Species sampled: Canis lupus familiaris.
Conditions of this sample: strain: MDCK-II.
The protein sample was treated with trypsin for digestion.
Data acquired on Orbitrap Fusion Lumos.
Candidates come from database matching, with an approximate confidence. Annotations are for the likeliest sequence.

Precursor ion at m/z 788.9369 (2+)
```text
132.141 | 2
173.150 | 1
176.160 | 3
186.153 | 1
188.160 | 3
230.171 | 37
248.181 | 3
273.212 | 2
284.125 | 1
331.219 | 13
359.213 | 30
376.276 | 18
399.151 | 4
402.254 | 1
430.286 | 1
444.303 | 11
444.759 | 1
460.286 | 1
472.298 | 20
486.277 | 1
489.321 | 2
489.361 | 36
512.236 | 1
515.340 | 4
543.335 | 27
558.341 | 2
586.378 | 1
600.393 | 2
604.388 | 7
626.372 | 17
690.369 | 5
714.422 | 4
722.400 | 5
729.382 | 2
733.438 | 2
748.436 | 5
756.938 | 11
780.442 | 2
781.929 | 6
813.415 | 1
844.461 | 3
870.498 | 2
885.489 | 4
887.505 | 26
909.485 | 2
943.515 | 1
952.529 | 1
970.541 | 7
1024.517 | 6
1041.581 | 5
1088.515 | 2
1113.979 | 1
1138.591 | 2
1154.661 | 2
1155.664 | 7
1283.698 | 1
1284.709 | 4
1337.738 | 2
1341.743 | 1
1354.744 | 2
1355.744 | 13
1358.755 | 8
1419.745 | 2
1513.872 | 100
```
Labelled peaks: 376.28: y1 +K(tmt); 489.36: y2 +L; 604.39: y3 +D; 887.51: y6 +PGE; 359.21: b1 +(tmt)-E; 472.30: b2 +L; 543.34: b3 +A; 690.37: b4 +M(ox); 1088.52: b8; 586.38: y3-H2O; 970.54: y7-CH4SO; 1041.58: y8-CH4SO; 1154.66: y9-CH4SO; 626.37: b4-CH4SO; 780.44: b6-CH4SO; 909.49: b7-CH4SO; 1024.52: b8-CH4SO; 331.22: a1; 444.30: a2; 515.34: a3; 756.94: precursor-CH4SO(2+); 284.13: int PGE; 399.15: int PGED; 512.24: int PGEDL; 230.17: whole tag
Proposed peptides:
* (tmt)-ELAM(ox)PGEDLK(tmt) (prob. 0.99)
Error: +0.5 ppm; Share of listed intensity explained: 59%; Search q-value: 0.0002; Protein: Elongation factor Tu (TUFM, A0A8C0PZN9); Position in protein: 399-408; Species: Canis lupus; Observed mass: 1575.859 Da; Residues whose order the peaks leave open: P5-E7